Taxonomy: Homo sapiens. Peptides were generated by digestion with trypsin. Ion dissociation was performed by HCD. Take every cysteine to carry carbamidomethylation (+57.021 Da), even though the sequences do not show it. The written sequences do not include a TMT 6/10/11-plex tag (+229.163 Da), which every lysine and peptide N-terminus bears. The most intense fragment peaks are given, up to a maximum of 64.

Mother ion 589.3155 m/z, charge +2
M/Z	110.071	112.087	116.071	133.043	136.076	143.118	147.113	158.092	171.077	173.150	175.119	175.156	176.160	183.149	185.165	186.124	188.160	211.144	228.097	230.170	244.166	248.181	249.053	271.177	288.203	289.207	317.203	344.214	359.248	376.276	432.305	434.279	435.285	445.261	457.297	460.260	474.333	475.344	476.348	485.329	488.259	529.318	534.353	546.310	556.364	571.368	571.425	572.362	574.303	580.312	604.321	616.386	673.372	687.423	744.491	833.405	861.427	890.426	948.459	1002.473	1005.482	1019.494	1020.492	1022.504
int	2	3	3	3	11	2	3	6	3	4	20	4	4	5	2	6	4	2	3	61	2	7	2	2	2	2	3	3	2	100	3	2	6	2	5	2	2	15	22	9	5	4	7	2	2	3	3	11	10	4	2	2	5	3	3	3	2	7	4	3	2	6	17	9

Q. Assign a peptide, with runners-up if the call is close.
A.
#1 SQEVCGLR [99%]

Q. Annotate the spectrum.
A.
immonium R-NH3	112.09
immonium C(cam)	133.04
y(1)-NH3	158.09
y(1)	175.12
whole tag	230.17
y(2)-NH3	271.18
y(2)	288.20
a(1)	289.21
b(1)	317.20
b(2)	445.26
a(3)	546.31
b(3)	574.30
p-H2O(2+)	580.31
y(5)	604.32
b(4)	673.37
b(5)	833.41
y(7)	861.43
b(6)	890.43